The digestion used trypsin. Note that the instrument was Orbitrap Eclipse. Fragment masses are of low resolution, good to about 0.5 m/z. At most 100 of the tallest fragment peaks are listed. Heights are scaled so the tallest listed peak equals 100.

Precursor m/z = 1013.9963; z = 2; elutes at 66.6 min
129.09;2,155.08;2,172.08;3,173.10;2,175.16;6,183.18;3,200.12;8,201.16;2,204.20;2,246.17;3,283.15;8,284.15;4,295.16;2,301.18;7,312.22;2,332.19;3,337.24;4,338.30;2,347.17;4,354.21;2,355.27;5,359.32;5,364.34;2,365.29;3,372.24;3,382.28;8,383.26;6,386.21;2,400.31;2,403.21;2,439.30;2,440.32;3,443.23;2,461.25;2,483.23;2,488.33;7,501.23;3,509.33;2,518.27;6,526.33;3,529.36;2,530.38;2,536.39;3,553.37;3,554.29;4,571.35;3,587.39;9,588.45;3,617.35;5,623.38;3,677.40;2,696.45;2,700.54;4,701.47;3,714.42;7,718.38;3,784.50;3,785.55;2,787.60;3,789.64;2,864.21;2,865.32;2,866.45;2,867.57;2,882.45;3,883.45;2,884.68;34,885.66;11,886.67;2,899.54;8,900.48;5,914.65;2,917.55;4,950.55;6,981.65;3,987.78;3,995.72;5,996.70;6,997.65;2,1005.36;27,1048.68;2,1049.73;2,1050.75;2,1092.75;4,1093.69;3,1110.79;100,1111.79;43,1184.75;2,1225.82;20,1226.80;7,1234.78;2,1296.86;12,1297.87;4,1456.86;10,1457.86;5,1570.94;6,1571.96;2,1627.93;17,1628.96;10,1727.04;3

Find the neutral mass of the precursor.
Result 2025.978 Da; calc: (m/z − 1.00728) × 2.

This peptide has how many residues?
It contains 19 residues.

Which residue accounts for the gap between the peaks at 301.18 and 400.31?
The interval measures 99.13 and matches valine (V), residue mass 99.07.

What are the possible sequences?
QATVGNC(+57.02)ADPEPSIVELAR
Match probability: 99%

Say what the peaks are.
175.16 [y1], 246.17 [y2], 359.32 [y3], 488.33 [y4], 587.39 [y5], 700.54 [y6], 787.60 [y7], 884.68 [y8], 1110.79 [y10], 1225.82 [y11], 1296.86 [y12], 1456.86 [y13], 1570.94 [y14], 1627.93 [y15], 1727.04 [y16], 864.21 [y16++], 914.65 [y17++], 200.12 [b2], 301.18 [b3], 400.31 [b4], 571.35 [b6], 917.55 [b9], 867.57 [y8-NH3], 995.72 [y9-H2O], 1092.75 [y10-H2O], 183.18 [b2-NH3], 283.15 [b3-H2O], 382.28 [b4-H2O], 439.30 [b5-H2O], 440.32 [b5-NH3], 553.37 [b6-H2O], 714.42 [b7-NH3], 784.50 [b8-H2O], 899.54 [b9-H2O], 1005.36 [precursor-H2O++], 588.45 [y5 M+1], 885.66 [y8 M+1], 1111.79 [y10 M+1], 1226.80 [y11 M+1], 1297.87 [y12 M+1], 1457.86 [y13 M+1], 1571.96 [y14 M+1], 1628.96 [y15 M+1]

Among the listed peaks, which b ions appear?
b2, b3, b4, b6 and b9.

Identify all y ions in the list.
y1, y2, y3, y4, y5, y6, y7, y8, y10, y11, y12, y13, y14, y15, y16 and y17.

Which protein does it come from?
Ankyrin repeat-containing protein (TGME49_234510, S8EWL9), residues 98 to 116.

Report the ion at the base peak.
mz=1110.79; ion=y10; description=the last 10 residues (PEPSIVELAR), charge 1+